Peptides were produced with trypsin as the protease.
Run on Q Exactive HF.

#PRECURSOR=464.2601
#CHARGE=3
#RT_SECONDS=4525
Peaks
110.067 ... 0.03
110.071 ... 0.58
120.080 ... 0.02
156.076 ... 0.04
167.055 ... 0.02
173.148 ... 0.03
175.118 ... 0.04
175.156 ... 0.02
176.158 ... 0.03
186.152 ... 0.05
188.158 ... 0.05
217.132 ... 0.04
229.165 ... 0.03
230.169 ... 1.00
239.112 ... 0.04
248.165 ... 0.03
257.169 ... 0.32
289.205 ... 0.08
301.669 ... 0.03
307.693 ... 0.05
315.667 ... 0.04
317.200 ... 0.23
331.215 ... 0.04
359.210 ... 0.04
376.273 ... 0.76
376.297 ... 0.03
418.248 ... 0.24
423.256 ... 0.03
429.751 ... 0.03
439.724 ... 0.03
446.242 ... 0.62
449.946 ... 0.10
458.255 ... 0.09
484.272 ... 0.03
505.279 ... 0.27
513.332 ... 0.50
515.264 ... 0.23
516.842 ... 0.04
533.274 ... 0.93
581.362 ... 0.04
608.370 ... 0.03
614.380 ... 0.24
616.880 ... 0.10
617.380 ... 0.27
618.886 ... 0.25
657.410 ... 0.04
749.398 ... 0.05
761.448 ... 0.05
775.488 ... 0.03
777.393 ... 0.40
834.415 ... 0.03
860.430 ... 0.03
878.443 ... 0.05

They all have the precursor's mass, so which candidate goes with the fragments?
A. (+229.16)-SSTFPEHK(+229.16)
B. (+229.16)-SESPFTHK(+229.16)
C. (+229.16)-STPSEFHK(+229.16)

The answer is (+229.16)-SESPFTHK(+229.16), option B.

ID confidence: very high
Explained peaks: 376.273 = y1, 513.332 = y2, 257.169 = y2^2, 614.380 = y3, 307.693 = y3^2, 761.448 = y4, 429.751 = y5^2, 317.200 = b1, 446.242 = b2, 533.274 = b3, 777.393 = b5, 878.443 = b6, 515.264 = b3-H2O, 860.430 = b6-H2O, 289.205 = a1, 418.248 = a2, 505.279 = a3, 749.398 = a5, 458.255 = p-H2O^3, 239.112 = internal TH, 110.071 = H immonium, 120.080 = F immonium, 230.169 = cleaved tag